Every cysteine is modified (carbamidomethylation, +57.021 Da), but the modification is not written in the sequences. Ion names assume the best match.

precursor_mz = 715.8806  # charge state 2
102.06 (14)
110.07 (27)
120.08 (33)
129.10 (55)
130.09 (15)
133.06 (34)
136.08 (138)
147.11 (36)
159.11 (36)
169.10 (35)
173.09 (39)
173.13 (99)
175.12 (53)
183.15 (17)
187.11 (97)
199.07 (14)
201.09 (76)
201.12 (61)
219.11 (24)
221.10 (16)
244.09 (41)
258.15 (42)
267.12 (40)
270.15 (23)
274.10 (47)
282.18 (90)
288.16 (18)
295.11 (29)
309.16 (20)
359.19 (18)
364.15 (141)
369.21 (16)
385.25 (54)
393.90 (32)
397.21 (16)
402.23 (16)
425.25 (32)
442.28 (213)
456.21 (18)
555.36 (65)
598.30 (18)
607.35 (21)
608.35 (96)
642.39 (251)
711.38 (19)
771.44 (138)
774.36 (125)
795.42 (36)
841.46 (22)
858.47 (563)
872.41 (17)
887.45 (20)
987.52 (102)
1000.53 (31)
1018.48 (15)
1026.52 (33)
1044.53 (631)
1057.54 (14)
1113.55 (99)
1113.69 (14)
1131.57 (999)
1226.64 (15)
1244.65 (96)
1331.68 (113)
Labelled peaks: y(1) +R (175.12); y(3) +PI (385.25); y(4) +G (442.28); y(5) +I (555.36); y(6) +S (642.39); y(7) +E (771.44); y(8) +S (858.47); y(9) +E (987.52); y(10) +G (1044.53); y(11) +S (1131.57); y(12) +L (1244.65); y(13) +S (1331.68); b(2) +VS (187.11); y(4)-NH3 (425.25); y(10)-H2O (1026.52); y(11)-H2O (1113.55); y(12)-H2O (1226.64); b(2)-H2O (169.10); b(3)-H2O (282.18); b(4)-H2O (369.21); a(2) (159.11); SL-CO internal (173.13); SL internal (201.12); LSG internal (258.15); SLS-H2O internal (270.15); SGE internal (274.10); SLS internal (288.16); immonium E (102.06)
Peptide: VSLSGESESIGPIR
Conf.: secure, 99%
Chemical formula: C60H103N17O23
Monoisotopic mass: 1429.7413 Da
Mass error: +3.8 ppm
Explained intensity: 75%
Cleavages seen: 12 of 13
From protein: YbbR-like domain-containing protein (FUT82_13525, A0A0B7GU25)

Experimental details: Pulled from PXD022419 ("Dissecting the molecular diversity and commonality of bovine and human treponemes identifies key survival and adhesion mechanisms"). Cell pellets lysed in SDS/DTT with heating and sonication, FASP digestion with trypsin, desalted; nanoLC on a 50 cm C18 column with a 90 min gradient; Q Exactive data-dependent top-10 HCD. The sample: organism: Treponema phagedenis; material: cell pellet. The digestion used trypsin. Spectra from Q Exactive.